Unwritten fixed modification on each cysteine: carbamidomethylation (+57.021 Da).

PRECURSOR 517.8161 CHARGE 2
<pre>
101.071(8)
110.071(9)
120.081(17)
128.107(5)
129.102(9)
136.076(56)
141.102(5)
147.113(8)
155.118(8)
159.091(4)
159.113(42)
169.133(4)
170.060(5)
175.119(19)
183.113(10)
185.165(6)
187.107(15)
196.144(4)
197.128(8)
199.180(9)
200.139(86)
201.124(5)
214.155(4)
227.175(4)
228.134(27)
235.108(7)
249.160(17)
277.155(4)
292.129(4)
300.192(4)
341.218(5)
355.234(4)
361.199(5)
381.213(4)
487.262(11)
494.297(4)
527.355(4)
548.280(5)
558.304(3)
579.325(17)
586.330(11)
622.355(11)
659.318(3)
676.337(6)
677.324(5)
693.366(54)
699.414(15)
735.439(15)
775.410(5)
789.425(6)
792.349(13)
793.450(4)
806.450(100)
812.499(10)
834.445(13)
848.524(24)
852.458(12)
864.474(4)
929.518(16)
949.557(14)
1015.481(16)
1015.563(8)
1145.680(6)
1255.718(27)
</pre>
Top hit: SVLIQLYAK (high, 99%)
PTMs: none
Formula: C49H83N11O13
Error: +0.4 ppm
Share of listed intensity explained: 34%
Measured neutral mass: 1033.618 Da
Residues whose order the peaks leave open: S1-V2, Y7-A8
Peak identities: 101.071 is Imm-Q; 129.102 is y1-18; 136.076 is Imm-Y; 147.113 is y1; 159.113 is a2; 187.107 is b2; 200.139 is y2-18; 201.124 is y2-17; 300.192 is b3; 355.234 is int LIQ; 381.213 is y3; 494.297 is y4; 622.355 is y5; 735.439 is y6; 848.524 is y7

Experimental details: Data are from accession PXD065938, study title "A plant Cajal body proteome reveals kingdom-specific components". The sample under study is from Nicotiana benthamiana. Experimental condition: material: leaf nuclear fractions and isolated Cajal bodies; extract: fluorescence-activated sorted nuclei and particles, crosslink reversed; method: label-free, Orbitrap Exploris 480, top20 HCD; pooled peak list. enzyme=trypsin. Note that fragments of known charge are reported as if singly charged.